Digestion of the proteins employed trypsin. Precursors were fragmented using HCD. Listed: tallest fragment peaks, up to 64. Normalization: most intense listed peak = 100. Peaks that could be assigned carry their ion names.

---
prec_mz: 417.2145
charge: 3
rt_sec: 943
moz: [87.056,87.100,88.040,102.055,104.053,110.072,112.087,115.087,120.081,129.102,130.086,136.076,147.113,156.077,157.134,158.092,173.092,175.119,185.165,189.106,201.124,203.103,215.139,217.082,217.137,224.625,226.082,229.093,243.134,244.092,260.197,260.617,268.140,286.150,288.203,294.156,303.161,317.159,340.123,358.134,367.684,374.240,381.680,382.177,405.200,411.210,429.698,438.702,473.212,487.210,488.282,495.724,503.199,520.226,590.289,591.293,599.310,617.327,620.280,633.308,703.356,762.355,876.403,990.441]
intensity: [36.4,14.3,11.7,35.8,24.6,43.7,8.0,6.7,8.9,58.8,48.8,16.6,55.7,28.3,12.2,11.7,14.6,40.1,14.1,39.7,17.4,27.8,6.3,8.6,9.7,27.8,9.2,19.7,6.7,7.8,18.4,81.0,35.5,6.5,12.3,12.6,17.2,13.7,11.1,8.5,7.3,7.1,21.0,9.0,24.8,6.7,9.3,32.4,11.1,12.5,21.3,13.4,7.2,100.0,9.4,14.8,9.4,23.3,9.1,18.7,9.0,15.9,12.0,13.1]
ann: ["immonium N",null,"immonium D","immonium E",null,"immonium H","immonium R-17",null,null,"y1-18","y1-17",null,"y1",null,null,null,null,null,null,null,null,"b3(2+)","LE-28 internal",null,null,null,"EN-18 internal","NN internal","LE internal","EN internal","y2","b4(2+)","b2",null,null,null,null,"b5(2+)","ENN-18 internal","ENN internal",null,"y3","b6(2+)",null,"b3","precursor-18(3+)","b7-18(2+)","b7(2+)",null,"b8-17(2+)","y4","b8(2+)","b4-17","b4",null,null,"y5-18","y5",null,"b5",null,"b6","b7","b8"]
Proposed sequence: (pyro)-QRHDLENNLK [confident, 99%]
PTMs: cyclisation to pyroglutamate on the N-terminus
Molecular formula: C52H84N18O18
Calculated monoisotopic mass: 1248.6211 Da
Error: +0.5 ppm
Explained intensity: 68%
Bond coverage: 8 of 9
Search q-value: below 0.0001